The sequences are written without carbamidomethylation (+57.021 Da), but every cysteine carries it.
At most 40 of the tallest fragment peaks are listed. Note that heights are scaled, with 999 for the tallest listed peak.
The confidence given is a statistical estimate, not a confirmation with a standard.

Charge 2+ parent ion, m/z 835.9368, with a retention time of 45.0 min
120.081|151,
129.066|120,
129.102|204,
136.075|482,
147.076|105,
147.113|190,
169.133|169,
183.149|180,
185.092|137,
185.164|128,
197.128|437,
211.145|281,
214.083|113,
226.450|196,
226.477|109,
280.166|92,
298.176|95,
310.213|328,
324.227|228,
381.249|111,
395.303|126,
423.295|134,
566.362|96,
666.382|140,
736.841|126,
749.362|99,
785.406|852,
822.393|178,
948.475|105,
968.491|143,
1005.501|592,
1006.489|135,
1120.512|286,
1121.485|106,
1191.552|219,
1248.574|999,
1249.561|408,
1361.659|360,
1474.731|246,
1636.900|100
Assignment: VPLLGADGYPAAWNAR
Assignment confidence: 0.99
Molecular formula: C77H115N21O21 | Calculated monoisotopic mass: 1669.8576 Da | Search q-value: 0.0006 | Stretches of unproven order: V1-P2, P10-R16
Assignments:
120.081|151 (n/a),
129.066|120 (internal GA),
129.102|204 (n/a),
136.075|482 (Y immonium),
147.076|105 (n/a),
147.113|190 (n/a),
169.133|169 (a2+),
183.149|180 (internal PL-CO),
185.092|137 (n/a),
185.164|128 (n/a),
197.128|437 (b2+),
211.145|281 (internal PL),
214.083|113 (n/a),
226.450|196 (n/a),
226.477|109 (n/a),
280.166|92 (n/a),
298.176|95 (n/a),
310.213|328 (b3+),
324.227|228 (internal PLL),
381.249|111 (internal PLLG),
395.303|126 (a4+),
423.295|134 (b4+),
566.362|96 (n/a),
666.382|140 (b7+),
736.841|126 (n/a),
749.362|99 (n/a),
785.406|852 (y7+),
822.393|178 (n/a),
948.475|105 (y8+),
968.491|143 (n/a),
1005.501|592 (y9+),
1006.489|135 (n/a),
1120.512|286 (y10+),
1121.485|106 (n/a),
1191.552|219 (y11+),
1248.574|999 (y12+),
1249.561|408 (n/a),
1361.659|360 (y13+),
1474.731|246 (y14+),
1636.900|100 (n/a)

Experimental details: The study examines the function of DivIVA-domain proteins of Mycobacterium smegmatis, here the interaction partners of Msm5083 in lipid biogenesis. Anti-FLAG immunoprecipitates from a strain expressing 3XFLAG-tagged Msm5083 and from a control strain carrying the empty 3XFLAG vector, both grown 12 h, were compared in four biological replicates each. Recorded for this sample: organism: Mycobacterium smegmatis; material: cell lysate immunoprecipitate; treatment: anti-FLAG pull-down; time: 12 h growth. The peptides result from digestion with trypsin. Measured on orbitrap (HCD).